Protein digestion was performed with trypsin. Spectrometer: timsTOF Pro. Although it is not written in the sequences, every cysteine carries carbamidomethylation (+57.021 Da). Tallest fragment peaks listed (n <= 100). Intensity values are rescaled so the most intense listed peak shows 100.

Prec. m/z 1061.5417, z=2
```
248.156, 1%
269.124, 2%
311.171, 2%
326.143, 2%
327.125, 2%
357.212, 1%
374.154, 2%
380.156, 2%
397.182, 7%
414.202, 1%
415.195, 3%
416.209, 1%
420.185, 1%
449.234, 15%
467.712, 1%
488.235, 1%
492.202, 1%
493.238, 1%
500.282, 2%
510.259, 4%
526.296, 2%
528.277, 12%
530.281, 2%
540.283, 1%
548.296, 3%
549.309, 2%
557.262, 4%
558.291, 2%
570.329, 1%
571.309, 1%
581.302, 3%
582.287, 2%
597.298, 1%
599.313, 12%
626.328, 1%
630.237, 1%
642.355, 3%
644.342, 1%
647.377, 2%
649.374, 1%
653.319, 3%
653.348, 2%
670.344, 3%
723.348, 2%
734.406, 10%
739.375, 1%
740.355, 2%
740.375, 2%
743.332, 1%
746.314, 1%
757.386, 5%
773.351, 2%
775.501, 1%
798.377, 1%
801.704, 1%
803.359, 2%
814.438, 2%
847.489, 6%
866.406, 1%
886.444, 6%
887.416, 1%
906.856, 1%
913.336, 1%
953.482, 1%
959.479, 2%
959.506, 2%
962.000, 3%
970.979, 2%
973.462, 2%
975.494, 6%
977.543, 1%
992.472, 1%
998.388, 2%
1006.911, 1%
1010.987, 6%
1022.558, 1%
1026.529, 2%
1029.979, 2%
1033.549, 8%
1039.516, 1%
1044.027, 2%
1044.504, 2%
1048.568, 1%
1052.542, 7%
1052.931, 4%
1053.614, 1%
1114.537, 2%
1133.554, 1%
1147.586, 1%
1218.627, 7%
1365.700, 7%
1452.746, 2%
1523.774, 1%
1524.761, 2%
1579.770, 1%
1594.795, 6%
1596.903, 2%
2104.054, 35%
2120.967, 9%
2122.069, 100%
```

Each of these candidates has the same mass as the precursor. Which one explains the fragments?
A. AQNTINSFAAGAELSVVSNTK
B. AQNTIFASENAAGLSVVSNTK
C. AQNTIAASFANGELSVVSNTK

Result: C, AQNTIAASFANGELSVVSNTK. b and y ions matched to peaks: 10 for A, 10 for B and 20 for C.

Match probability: 0.99
Explained peaks: {"248.156": "y2", "357.212": "int TIAA", "397.182": "b4-H2O", "415.195": "b4", "420.185": "int SFAN", "449.234": "y4", "500.282": "a5", "510.259": "b5-H2O", "528.277": "b5", "548.296": "y5", "581.302": "b6-H2O", "582.287": "b6-NH3", "599.313": "b6", "642.355": "a7", "647.377": "y6", "653.319": "b7-NH3", "670.344": "b7", "734.406": "y7", "739.375": "b8-H2O", "740.355": "b8-NH3", "757.386": "b8", "847.489": "y8", "886.444": "b9-H2O", "887.416": "b9-NH3", "953.482": "y19-NH3(2+)", "959.506": "y9-NH3", "962.000": "y19(2+)", "975.494": "b10", "1033.549": "y10", "1052.542": "p-H2O(2+)", "1147.586": "y11", "1218.627": "y12", "1365.700": "y13", "1452.746": "y14", "1523.774": "y15", "1594.795": "y16", "2122.069": "p"}